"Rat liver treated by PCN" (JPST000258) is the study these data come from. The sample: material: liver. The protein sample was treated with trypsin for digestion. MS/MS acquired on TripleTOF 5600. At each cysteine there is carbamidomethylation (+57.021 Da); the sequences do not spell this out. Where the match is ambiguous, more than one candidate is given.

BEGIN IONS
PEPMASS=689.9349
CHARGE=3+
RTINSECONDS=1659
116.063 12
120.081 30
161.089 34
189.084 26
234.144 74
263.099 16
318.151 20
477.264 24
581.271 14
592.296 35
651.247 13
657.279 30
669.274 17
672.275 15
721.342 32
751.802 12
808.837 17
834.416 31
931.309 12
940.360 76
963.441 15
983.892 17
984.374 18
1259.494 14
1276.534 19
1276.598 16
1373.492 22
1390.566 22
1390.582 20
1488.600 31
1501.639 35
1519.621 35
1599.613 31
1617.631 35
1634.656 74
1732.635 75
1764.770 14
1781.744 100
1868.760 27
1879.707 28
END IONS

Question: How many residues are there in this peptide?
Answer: 17 residues long.

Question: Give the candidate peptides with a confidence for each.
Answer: TSFDENDS(ph)EELEDKDSK
Confidence: 0.99

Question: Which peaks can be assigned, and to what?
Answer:
m/z 1781.744: y15-H3PO4
m/z 940.360: y15^2+
m/z 1732.635: y14
m/z 1634.656: y14-H3PO4
m/z 234.144: y2
m/z 1519.621: y13-H3PO4
m/z 592.296: y5
m/z 1617.631: y13
m/z 161.089: a2
m/z 721.342: y6
m/z 834.416: y7
m/z 1488.600: y12
m/z 1599.613: y13-H2O
m/z 657.279: prec-H3PO4^3+
m/z 120.081: imm F
m/z 1879.707: y15
m/z 1868.760: y16-H3PO4
m/z 189.084: b2
m/z 477.264: y4
m/z 1390.582: y12-H3PO4
m/z 1276.534: y11-H3PO4
m/z 983.892: y16^2+
m/z 263.099: FD internal
m/z 1259.494: y10
m/z 581.271: y10-H3PO4^2+

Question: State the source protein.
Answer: Eukaryotic translation initiation factor 5B (Eif5b, B2GUV7, Rattus norvegicus), residues 107 to 123 (not unique: other genes encoding it, 1).

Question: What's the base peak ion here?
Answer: The peak at m/z 1781.744 comes from y15-H3PO4, that is, the last 15 residues (FDENDSEELEDKDSK), charge 1+ after loss of phosphoric acid.

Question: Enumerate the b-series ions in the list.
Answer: b2.